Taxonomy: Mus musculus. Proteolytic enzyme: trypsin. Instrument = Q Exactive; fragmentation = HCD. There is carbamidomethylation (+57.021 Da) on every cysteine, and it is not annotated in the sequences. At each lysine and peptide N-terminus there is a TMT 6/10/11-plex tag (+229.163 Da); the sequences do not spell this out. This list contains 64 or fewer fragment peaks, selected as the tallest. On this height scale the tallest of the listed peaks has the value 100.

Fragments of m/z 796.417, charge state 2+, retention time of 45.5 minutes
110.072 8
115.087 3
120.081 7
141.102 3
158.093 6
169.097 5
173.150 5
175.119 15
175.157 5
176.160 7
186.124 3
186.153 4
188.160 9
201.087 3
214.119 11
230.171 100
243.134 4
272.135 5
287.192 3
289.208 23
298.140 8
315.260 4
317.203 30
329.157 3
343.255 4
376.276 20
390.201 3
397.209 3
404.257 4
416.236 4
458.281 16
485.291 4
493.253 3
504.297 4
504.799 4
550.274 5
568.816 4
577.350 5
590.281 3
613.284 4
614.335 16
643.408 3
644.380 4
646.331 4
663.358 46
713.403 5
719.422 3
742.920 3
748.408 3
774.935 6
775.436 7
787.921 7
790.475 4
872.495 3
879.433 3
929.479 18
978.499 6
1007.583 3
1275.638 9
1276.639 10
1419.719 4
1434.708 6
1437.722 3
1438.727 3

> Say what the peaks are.
imm F (120.081), y1-NH3 (158.093), y1 (175.119), intact tag (230.171), y2-NH3 (272.135), a1 (289.208), PAE internal (298.140), b1 (317.203), y3-NH3 (329.157), PAEV internal (397.209), b3 (485.291), y4 (493.253), y5 (550.274), PAEVTD internal (613.284), b4 (614.335), y6-NH3 (646.331), y6 (663.358), b5 (713.403), y8 (879.433), b7 (929.479), y9 (978.499), y12 (1275.638), y12 13C (1276.639)

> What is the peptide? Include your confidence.
  SPAEVTDIGFGNR (high, 99%)

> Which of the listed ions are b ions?
b1, b3, b4, b5 and b7.

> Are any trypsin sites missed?
Missed sites: 0.

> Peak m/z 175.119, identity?
m/z 175.119 is due to y1, that is, the last residue (R), charge 1+.